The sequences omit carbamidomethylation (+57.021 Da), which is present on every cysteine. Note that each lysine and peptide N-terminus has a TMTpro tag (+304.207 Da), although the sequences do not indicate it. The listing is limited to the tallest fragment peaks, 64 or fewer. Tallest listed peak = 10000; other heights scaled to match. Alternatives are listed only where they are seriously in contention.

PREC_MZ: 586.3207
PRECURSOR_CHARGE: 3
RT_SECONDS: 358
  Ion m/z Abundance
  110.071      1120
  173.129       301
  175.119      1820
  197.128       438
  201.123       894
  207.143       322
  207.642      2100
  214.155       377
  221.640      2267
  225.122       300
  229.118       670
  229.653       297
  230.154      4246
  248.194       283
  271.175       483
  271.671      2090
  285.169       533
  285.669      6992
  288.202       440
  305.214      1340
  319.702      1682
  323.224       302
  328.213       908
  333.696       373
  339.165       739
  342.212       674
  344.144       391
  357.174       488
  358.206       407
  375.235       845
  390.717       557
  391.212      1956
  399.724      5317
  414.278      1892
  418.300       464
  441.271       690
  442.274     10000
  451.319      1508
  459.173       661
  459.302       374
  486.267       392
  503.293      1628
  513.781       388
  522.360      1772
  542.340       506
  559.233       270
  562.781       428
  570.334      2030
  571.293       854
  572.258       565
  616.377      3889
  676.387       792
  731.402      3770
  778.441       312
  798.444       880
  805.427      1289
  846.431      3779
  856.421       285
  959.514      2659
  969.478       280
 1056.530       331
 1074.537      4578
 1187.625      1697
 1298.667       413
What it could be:
  HQLDIDDLQSIR (confident)
Chemical formula: C69[13C]7H126N20[15N]2O25
Theoretical neutral mass: 1755.9440 Da
Precursor mass error: -2.1 ppm
Explained intensity: 75%
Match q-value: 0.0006
Fragment annotation:
175.119	y1
288.202	y2
375.235	y3
503.293	y4
616.377	y5
731.402	y6
846.431	y7
959.514	y8
1074.537	y9
1187.625	y10
442.274	b1
221.640	b1(2+)
570.334	b2
285.669	b2(2+)
342.212	b3(2+)
798.444	b4
399.724	b4(2+)
513.781	b6(2+)
571.293	b7(2+)
271.175	y2-NH3
358.206	y3-NH3
486.267	y4-NH3
1056.530	y9-H2O
1298.667	y11-NH3
333.696	b3-NH3(2+)
390.717	b4-H2O(2+)
391.212	b4-NH3(2+)
562.781	b7-NH3(2+)
414.278	a1
542.340	a2
173.129	int(SI-CO)
201.123	int(SI)
229.118	int(LD)
344.144	int(DID)
357.174	int(QLD)
459.173	int(DIDD)
110.071	Imm-H
305.214	tag ion

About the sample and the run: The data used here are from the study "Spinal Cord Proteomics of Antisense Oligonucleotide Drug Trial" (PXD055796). Taxonomy: Homo sapiens. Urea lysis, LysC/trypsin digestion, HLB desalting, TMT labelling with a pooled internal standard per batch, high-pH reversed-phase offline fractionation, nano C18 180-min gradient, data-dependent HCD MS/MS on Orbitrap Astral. Experimental condition: run type: fraction series; material: spinal cord tissue; extract: high-pH reversed-phase peptide fraction; fraction: 56. Digest: trypsin. Measured on Orbitrap Astral (HCD).